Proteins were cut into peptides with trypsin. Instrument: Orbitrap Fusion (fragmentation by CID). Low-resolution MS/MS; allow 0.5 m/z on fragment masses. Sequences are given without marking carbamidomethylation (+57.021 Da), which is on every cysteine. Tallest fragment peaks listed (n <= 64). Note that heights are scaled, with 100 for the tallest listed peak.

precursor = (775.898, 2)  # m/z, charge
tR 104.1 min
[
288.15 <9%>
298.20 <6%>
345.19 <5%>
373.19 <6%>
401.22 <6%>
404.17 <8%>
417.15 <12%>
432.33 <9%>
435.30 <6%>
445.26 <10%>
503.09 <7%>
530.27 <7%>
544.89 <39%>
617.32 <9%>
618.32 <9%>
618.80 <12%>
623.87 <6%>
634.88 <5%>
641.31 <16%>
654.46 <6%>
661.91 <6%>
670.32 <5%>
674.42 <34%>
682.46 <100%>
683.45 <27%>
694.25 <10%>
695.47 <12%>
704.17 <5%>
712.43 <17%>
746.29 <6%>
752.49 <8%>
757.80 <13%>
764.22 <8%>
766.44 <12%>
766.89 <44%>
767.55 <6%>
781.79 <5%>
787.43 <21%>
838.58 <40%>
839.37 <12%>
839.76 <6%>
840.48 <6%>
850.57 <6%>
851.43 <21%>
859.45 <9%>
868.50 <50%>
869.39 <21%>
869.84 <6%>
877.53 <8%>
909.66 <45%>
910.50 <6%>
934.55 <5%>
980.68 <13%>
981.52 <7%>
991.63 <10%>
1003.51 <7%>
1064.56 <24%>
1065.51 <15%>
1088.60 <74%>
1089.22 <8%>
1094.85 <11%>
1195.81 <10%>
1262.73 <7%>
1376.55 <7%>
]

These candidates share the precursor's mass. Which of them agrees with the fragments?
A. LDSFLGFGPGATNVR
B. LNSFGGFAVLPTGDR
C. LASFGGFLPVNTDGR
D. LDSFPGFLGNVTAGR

It is D, LDSFPGFLGNVTAGR. Totals of matched b and y ions: 8 for A, 6 for B, 2 for C and 14 for D.

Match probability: 99%
Annotation: a3 288.15, b3-H2O 298.20, y4 404.17, a4 435.30, b4-H2O 445.26, y11++ 544.89, b6 or y6 617.32, y12++ 618.80, y13++ 661.91, y7 674.42, b7-H2O 746.29, b7 764.22, parent-H2O++ 766.89, y8 787.43, b8-H2O 859.45, b8 877.53, y10 991.63, y11 1088.60, b14 1376.55